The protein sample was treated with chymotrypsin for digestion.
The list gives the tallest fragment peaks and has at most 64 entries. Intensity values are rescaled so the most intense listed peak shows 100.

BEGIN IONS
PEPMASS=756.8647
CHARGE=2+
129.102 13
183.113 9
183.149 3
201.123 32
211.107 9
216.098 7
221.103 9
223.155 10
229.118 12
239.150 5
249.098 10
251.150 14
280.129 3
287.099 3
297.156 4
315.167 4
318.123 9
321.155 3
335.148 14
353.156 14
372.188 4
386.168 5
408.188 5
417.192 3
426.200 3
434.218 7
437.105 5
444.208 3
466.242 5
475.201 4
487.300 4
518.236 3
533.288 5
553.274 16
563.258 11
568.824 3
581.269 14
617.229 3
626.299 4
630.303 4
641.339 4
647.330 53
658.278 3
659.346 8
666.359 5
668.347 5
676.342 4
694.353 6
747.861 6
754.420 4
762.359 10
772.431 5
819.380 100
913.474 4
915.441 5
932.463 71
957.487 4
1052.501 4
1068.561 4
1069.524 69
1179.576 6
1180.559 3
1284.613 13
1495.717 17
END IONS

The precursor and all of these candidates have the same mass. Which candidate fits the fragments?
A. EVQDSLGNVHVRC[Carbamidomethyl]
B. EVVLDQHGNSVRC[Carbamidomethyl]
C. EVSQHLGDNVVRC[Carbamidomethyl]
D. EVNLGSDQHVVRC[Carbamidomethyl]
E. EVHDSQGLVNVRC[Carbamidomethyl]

C, sequence EVSQHLGDNVVRC[Carbamidomethyl]. Matched b and y fragment ions: 4 for A, 4 for B, 13 for C, 5 for D and 5 for E.

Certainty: 0.99
Peak assignments: y2 335.148, y3 434.218, y4 533.288, y5 647.330, y6 762.359, y7 819.380, y8 932.463, y9 1069.524, y11 1284.613, b2 229.118, b4 444.208, b5 581.269, b6 694.353, y2-NH3 318.123, y3-NH3 417.192, y5-NH3 630.303, y8-NH3 915.441, y9-NH3 1052.501, y10-H2O 1179.576, y10-NH3 1180.559, b2-H2O 211.107, b4-H2O 426.200, b5-H2O 563.258, b6-H2O 676.342, a2 201.123, a5 553.274, a6 666.359, prec-H2O++ 747.861, int SQ 216.098, int HL-CO 223.155, int HL 251.150, int GDN 287.099, int VSQ-H2O 297.156, int VSQ 315.167, int SQH 353.156, int GDNV 386.168, int SQHL 466.242